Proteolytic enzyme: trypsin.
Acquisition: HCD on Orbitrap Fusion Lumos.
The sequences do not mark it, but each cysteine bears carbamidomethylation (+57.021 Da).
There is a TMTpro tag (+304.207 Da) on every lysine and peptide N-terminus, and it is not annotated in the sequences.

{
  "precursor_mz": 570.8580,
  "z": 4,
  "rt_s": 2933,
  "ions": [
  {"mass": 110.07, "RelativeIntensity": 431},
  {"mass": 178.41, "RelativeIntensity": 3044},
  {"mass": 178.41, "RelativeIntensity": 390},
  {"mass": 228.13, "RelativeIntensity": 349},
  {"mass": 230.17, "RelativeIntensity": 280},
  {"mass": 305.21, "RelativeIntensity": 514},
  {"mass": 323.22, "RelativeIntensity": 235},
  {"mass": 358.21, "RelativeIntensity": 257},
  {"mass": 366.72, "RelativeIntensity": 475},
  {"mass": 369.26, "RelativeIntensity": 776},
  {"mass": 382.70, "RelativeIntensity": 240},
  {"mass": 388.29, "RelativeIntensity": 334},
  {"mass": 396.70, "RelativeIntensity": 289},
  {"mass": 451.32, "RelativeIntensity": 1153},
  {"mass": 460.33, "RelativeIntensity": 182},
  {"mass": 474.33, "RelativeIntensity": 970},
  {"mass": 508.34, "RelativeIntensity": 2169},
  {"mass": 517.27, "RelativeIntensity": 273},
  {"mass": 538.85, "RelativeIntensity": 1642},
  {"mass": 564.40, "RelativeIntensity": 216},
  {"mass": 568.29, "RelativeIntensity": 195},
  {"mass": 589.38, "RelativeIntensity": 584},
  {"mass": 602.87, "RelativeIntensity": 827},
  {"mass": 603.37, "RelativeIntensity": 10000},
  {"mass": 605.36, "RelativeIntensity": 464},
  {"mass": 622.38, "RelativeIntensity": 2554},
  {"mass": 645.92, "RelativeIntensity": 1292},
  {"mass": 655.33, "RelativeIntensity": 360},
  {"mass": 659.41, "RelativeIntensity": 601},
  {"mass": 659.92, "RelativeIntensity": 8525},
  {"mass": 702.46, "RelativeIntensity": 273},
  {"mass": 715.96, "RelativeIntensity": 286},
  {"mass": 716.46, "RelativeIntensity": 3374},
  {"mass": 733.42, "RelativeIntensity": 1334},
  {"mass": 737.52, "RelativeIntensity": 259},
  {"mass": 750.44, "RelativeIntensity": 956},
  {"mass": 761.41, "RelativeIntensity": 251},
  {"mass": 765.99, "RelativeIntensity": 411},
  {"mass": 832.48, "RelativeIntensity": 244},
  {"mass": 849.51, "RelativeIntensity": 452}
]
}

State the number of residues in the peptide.
Its length is 12 residues.

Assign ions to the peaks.
y1 +K at 451.32; y2 +G at 508.34; y3 +N at 622.38; y4 +Q at 750.44; y5 +V at 849.51; b1 +K at 737.52; b1^2 at 369.26; b3^2 +PI at 474.33; b4^2 +E at 538.85; b5^2 +E at 603.37; b6^2 +I at 659.92; b7^2 +I at 716.46; b8^2 +V at 765.99; y3-NH3 at 605.36; y4-NH3 at 733.42; y5-NH3 at 832.48; int VQ at 228.13; cleaved tag at 305.21

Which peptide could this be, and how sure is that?
KPIEEIIVQNGK
Reliability: 0.99